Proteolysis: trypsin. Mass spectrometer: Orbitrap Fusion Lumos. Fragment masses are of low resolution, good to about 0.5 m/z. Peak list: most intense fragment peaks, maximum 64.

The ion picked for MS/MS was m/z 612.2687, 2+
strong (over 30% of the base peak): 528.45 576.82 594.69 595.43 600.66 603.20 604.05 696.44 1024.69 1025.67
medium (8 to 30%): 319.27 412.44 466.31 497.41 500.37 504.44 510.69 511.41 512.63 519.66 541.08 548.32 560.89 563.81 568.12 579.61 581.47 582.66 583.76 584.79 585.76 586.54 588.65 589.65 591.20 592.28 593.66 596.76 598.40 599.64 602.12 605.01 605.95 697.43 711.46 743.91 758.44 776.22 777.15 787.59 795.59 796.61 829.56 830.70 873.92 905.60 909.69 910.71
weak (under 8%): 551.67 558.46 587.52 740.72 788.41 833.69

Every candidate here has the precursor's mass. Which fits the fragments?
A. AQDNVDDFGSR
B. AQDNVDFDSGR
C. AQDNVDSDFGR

Answer: A
The number of matched b and y ions is 12 for A, 10 for B and 8 for C.

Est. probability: 99%
Annotation:
319.27 y(3)
466.31 y(4)
511.41 b(5)-NH3
528.45 b(5)
576.82 y(10)²⁺
581.47 y(5)
603.20 precursor-H2O²⁺
696.44 y(6)
697.43 y(6) iso1
758.44 b(7)
795.59 y(7)
796.61 y(7) iso1
905.60 b(8)
909.69 y(8)
910.71 y(8) iso1
1024.69 y(9)
1025.67 y(9) iso1